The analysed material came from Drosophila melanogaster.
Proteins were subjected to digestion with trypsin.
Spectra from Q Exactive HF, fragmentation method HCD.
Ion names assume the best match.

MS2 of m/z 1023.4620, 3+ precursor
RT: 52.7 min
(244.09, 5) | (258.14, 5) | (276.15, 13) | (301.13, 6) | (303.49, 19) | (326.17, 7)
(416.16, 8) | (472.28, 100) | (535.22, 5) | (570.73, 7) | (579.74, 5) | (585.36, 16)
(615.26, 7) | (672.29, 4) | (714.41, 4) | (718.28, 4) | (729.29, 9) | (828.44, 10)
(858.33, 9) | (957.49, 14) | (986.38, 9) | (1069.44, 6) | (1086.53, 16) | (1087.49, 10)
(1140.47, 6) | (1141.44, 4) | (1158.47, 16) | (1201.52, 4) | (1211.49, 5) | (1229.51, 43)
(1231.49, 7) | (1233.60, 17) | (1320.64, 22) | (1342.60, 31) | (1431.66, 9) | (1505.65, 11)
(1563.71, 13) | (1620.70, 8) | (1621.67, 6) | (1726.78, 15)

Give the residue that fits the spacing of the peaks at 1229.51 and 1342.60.
The gap comes to 113.09. The residue that fits is leucine or isoleucine (L/I), residue mass 113.08.

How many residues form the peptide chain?
Peptide length = 26 residues.

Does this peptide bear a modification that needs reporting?
No, none.

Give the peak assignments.
DQ internal 244.09, y2-H2O 258.14, y2 276.15, b2 301.13, PVE internal 326.17, b3 416.16, y4 472.28, b9-H2O^2 535.22, b10-H2O^2 570.73, b10^2 579.74, y5 585.36, b11^2 615.26, PTDEQT internal 672.29, y6 714.41, b6 729.29, y7 828.44, b7 858.33, y8 957.49, b8 986.38, y9 1086.53, b10-H2O 1140.47, b10-NH3 1141.44, b10 1158.47, a11 1201.52, b11-H2O 1211.49, b11 1229.51, y10 1233.60, y11 1320.64, b12 1342.60, y12-NH3 1431.66, b13 1505.65, y13 1563.71, b14 1620.70, y14 1726.78

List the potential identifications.
YHDPTDEQTAALYDQSFEENELPVEK
Est. probability: 99%

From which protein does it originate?
Mitogen-activated protein kinase p38b (p38b, O61443), residues 314 to 339.

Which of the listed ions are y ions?
y2, y4, y5, y6, y7, y8, y9, y10, y11, y13 and y14.